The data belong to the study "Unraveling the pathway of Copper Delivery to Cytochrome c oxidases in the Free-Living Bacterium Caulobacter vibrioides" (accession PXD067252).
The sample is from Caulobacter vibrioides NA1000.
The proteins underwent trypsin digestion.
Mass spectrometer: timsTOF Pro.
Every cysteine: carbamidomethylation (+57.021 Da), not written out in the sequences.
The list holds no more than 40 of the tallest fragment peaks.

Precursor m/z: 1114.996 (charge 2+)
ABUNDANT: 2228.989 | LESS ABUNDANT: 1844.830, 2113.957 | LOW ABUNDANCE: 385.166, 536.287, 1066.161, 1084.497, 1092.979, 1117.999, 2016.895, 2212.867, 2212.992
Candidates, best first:
1. DPATPQFTDHYFTGDYPTR (0.60)
Precursor neutral mass: 2227.977 Da
Fragment assignments:
536.287: y4
1844.830: y15
2016.895: y17
2113.957: y18
385.166: b4
2228.989: parent